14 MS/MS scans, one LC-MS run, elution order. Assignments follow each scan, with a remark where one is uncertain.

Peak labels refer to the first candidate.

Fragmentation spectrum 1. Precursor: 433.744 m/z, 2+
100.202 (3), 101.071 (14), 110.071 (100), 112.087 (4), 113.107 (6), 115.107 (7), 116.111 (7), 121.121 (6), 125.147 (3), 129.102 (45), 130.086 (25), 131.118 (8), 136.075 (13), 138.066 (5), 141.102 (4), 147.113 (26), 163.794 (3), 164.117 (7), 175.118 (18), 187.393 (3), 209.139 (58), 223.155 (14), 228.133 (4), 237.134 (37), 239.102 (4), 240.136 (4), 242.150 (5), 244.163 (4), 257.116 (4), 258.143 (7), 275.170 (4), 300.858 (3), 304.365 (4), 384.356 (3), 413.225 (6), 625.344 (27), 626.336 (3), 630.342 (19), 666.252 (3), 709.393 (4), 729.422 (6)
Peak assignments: nothing assigned
Proposed peptides: no reliable match

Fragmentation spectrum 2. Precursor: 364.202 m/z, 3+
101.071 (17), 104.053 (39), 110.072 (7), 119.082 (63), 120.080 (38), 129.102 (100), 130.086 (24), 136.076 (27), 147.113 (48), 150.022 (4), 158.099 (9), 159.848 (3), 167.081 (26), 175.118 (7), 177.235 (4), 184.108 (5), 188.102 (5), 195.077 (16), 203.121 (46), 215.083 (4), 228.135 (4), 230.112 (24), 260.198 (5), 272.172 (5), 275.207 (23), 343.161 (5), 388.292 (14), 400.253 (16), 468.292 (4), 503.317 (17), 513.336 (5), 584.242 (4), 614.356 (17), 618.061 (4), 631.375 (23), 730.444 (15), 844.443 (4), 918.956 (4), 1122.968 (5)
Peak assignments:
ion	m/z
y_1	147.113
y_2	275.207
y_3	388.292
y_4	503.317
y_5	631.375
y_6	730.444
b_2	230.112
y_1-H2O	129.102
y_1-NH3	130.086
internal VQD	343.161
immonium Q	101.071
immonium M	104.053
Proposed peptides:
1. TQMVQDLKK | high
Intensity explained: 51%; Backbone bonds with an ion: 7 of 8

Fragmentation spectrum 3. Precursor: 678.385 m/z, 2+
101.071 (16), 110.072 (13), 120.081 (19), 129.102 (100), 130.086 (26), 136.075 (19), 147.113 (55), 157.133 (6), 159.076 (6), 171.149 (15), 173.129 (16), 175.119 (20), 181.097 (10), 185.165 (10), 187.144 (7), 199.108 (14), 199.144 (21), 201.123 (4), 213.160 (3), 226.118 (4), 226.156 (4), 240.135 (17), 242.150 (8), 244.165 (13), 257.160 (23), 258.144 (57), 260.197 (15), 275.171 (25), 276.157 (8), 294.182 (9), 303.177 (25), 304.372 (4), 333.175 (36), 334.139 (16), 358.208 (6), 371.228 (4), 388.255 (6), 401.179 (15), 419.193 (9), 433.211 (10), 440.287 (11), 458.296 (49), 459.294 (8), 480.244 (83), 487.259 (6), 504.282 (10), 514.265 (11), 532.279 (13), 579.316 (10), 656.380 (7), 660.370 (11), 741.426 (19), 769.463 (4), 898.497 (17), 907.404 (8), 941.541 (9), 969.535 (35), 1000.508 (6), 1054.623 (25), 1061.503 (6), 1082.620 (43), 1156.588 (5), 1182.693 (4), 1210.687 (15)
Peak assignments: nothing assigned
Proposed peptides: unknown

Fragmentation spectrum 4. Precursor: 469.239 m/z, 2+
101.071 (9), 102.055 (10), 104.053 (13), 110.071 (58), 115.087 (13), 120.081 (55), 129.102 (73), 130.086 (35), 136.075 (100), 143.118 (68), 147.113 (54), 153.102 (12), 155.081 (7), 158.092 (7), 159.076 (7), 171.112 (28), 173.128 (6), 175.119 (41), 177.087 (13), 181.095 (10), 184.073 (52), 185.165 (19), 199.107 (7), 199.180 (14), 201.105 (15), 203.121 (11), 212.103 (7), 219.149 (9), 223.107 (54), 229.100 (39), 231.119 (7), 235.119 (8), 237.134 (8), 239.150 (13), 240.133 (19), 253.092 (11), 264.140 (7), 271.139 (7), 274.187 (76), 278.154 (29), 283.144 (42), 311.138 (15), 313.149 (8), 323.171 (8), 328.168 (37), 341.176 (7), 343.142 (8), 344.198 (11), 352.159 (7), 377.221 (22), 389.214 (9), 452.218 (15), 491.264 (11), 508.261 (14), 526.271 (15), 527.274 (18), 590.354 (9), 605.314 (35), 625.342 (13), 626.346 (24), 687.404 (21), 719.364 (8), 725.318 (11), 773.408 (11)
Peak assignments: nothing assigned
Proposed peptides: unidentified

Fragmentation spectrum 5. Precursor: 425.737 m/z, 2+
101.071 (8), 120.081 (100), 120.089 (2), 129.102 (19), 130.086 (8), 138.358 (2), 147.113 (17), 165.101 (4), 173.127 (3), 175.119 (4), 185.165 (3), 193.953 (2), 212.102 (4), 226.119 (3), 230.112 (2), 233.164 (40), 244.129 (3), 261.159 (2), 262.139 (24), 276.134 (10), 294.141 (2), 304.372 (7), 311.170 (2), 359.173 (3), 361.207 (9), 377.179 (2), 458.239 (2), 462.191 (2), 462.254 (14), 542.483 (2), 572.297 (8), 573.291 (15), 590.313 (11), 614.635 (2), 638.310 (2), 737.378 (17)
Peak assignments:
ion	m/z
y_1	147.113
y_2	262.139
y_3	361.207
y_4	462.254
y_5	590.313
y_6	737.378
b_2	261.159
y_1-H2O	129.102
y_1-NH3	130.086
y_2-H2O	244.129
y_5-NH3	573.291
a_2	233.164
internal QT-H2O	212.102
internal QT	230.112
internal FQ	276.134
internal FQT-H2O	359.173
internal FQT	377.179
immonium Q	101.071
immonium F	120.081
Proposed peptides:
1. LFQTVDK | high
Intensity explained: 86%; Backbone bonds with an ion: 6 of 6

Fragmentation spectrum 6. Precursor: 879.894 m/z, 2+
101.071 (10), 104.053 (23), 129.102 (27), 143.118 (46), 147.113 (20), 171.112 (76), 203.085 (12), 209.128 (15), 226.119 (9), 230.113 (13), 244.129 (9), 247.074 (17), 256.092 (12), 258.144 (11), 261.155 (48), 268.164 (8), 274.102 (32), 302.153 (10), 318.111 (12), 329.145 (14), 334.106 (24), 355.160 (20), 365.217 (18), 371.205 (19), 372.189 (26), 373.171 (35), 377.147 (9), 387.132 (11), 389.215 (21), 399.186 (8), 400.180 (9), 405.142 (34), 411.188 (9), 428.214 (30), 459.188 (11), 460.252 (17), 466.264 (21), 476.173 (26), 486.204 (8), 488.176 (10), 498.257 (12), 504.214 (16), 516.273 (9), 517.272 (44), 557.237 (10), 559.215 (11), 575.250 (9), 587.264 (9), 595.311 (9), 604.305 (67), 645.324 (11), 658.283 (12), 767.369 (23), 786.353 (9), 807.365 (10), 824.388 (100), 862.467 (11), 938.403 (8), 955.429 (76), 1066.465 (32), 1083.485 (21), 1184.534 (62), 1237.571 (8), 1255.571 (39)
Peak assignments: nothing assigned
Proposed peptides: unidentified

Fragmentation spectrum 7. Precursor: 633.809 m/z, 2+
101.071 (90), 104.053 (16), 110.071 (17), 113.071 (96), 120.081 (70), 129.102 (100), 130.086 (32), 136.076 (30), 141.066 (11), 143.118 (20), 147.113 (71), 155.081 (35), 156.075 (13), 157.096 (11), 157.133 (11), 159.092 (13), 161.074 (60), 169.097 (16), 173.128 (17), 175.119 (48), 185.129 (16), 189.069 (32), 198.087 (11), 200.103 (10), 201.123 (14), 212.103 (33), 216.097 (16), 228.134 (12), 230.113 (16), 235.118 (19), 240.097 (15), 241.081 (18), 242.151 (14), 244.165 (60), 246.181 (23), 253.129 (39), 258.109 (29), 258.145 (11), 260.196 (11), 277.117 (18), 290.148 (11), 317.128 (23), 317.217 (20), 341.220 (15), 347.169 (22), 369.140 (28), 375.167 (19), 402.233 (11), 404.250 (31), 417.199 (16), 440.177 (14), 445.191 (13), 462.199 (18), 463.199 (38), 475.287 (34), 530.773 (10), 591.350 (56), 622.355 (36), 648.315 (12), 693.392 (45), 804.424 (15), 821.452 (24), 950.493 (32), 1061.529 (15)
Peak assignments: nothing assigned
Proposed peptides: unidentified

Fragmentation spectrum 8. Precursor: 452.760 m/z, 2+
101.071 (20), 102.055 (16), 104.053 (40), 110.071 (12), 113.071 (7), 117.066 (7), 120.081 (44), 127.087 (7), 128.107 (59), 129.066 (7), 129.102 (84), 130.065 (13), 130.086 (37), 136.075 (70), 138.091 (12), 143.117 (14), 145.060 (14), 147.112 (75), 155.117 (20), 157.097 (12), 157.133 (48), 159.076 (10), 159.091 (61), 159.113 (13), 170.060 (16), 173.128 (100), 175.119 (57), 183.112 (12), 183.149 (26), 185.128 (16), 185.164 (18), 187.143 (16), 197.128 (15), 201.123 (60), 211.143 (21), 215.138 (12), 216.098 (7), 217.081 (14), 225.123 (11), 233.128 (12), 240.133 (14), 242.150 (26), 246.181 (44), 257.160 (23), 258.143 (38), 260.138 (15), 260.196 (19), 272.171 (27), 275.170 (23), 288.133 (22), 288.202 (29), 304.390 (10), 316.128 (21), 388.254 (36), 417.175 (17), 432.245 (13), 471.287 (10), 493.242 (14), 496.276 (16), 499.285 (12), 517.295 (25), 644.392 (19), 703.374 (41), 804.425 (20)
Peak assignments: nothing assigned
Proposed peptides: unassigned

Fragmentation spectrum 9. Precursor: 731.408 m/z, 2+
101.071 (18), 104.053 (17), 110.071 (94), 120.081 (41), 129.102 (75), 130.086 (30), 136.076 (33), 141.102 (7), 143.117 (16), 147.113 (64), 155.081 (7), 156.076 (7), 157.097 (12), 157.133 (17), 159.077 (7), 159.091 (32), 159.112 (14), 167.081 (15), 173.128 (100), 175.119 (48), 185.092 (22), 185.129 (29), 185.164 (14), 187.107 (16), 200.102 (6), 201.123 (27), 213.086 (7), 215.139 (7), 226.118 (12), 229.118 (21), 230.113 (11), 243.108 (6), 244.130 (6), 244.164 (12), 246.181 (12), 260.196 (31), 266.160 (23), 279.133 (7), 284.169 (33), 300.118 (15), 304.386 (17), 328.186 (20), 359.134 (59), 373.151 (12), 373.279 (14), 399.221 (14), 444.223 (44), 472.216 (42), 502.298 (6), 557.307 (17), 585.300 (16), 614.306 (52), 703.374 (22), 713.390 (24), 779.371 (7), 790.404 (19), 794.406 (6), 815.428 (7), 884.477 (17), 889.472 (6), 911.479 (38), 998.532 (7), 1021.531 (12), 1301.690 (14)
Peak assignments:
ion	m/z
y_1	147.113
y_2	284.169
y_8	884.477
y_9	1021.531
b_2	229.118
b_3	328.186
b_7	794.406
y_1-H2O	129.102
y_1-NH3	130.086
y_2-H2O	266.160
b_8-H2O	889.472
a_2	201.123
immonium H	110.071
Proposed peptides:
1. LDVLHTDIATVHK | fairly high
Intensity explained: 29%; Backbone bonds with an ion: 7 of 12

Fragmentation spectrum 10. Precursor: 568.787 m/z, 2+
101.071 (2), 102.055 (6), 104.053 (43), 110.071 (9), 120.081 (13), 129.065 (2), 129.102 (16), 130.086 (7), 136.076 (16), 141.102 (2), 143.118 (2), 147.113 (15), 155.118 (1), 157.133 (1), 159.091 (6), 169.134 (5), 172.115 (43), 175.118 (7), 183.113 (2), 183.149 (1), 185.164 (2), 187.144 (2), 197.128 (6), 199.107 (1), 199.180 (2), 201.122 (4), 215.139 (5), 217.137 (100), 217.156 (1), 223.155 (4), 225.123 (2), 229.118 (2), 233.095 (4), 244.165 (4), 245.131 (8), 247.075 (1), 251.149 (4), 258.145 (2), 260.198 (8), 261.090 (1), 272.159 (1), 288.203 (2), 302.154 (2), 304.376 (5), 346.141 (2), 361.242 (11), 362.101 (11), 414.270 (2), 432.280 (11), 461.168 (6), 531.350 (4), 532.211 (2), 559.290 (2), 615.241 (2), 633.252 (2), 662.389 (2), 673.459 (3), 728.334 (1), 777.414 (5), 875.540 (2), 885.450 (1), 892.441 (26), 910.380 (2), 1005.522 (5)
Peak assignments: nothing assigned
Proposed peptides: no reliable match

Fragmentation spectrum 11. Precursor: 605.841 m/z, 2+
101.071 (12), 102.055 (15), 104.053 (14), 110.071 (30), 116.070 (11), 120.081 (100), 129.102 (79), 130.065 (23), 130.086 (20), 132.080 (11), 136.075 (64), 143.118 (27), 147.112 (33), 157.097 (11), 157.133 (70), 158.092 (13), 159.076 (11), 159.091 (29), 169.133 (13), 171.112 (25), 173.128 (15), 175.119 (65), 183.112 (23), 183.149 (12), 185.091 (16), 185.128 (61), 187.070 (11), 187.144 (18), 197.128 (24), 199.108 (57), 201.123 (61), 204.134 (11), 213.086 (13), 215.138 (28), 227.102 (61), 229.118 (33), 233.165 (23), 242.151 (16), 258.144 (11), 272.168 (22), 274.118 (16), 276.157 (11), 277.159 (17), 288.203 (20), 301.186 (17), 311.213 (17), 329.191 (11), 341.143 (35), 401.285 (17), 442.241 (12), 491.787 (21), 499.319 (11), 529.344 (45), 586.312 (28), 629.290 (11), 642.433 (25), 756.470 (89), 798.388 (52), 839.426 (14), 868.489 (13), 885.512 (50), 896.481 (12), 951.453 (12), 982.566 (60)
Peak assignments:
ion	m/z
y_1	175.119
y_2	288.203
y_3	401.285
y_4	529.344
y_5	642.433
y_6	756.470
y_7	885.512
y_8	982.566
y_8^2	491.787
b_2	229.118
y_1-NH3	158.092
y_7-NH3	868.489
a_2	201.123
internal PEN	341.143
immonium Q	101.071
immonium E	102.055
Proposed peptides:
1. IDPENIQILR | high
Intensity explained: 32%; Backbone bonds with an ion: 8 of 9

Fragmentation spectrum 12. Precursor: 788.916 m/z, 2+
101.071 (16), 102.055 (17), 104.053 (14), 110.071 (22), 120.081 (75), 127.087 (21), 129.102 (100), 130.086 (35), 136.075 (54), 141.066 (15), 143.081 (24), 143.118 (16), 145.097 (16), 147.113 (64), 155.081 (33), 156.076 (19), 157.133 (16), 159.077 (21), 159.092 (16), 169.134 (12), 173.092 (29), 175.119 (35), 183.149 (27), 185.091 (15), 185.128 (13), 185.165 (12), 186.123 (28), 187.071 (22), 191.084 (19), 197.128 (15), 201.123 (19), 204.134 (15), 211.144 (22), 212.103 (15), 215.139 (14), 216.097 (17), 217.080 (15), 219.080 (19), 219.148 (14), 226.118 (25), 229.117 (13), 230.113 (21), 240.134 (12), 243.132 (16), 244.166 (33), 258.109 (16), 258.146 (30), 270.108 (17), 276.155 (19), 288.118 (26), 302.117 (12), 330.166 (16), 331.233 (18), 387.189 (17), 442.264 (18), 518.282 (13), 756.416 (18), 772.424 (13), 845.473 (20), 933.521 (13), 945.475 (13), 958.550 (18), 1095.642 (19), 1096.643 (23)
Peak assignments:
ion	m/z
y_1	147.113
y_7	845.473
y_8	958.550
b_2	219.080
y_1-H2O	129.102
y_1-NH3	130.086
y_2-NH3	258.146
b_3-H2O	302.117
a_2	191.084
immonium Q	101.071
immonium E	102.055
immonium M	104.053
Proposed peptides:
1. SMTADIITLQEVQK | medium

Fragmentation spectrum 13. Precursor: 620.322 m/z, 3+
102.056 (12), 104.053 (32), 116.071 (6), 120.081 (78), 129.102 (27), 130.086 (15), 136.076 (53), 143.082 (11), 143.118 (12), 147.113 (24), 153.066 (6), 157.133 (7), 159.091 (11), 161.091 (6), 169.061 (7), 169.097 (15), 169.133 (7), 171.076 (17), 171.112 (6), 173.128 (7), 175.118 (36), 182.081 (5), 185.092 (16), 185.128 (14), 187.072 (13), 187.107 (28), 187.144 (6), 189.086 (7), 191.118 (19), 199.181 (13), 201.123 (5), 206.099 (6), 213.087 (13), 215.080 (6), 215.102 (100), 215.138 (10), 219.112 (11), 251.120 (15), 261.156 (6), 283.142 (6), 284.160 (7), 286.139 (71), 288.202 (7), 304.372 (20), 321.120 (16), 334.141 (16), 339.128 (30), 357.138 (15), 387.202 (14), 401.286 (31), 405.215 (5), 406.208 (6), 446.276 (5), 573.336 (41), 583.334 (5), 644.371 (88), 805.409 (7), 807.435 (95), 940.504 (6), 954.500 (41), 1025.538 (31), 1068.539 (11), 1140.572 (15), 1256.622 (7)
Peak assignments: nothing assigned
Proposed peptides: no peptide assigned

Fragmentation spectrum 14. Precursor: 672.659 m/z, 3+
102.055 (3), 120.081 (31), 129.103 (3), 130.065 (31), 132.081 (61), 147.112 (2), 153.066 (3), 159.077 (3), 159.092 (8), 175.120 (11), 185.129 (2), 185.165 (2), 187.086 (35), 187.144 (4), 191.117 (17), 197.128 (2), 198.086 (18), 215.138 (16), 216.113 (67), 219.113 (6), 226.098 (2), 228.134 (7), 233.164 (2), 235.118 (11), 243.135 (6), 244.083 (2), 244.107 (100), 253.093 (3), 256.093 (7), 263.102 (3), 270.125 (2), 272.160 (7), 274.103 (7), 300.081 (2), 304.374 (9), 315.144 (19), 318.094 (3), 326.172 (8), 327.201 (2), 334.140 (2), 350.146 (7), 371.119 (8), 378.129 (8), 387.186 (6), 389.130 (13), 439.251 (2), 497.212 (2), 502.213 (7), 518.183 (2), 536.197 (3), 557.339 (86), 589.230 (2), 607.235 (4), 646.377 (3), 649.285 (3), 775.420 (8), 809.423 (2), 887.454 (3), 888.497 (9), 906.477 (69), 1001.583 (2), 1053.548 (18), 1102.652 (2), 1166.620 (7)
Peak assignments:
ion	m/z
y_1	175.120
y_5	557.339
y_7	809.423
y_8	906.477
y_9	1053.548
y_10	1166.620
b_2	244.107
b_3	315.144
b_2-H2O	226.098
a_2	216.113
internal SA	159.077
internal AL	185.129
internal AF-CO	191.117
internal AF	219.113
internal PH	235.118
internal HD	253.093
internal DSA-H2O	256.093
internal FD	263.102
internal SAL	272.160
internal DSA	274.103
internal DDS-H2O	300.081
internal DDS	318.094
internal AFD	334.140
internal PHD	350.146
internal FDD	378.129
internal DSAL	387.186
internal DDSA	389.130
internal FPHD	497.212
immonium F	120.081
immonium W	159.092
Proposed peptides:
1. GWAFDDSALFPHDPSVVR | fairly high
Intensity explained: 66%; Backbone bonds with an ion: 8 of 17
Likely interfering peptide: ELTLLEASELVK, charge 2, m/z 672.88; its peaks: y_1 147.112, b_2 243.135, y_6 646.377, y_7 775.420, y_8 888.497, y_9 1001.583

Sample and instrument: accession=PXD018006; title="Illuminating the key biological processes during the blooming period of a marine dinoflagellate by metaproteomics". The sample was sourced from Prorocentrum donghaiense. Sample conditions: material: cells (field phytoplankton); setting: coastal sea, dinoflagellate bloom area; extract: tryptic peptides, high-pH reversed-phase fraction. enzyme=trypsin. Peptides were fragmented with HCD and the spectra were recorded on Q Exactive HF.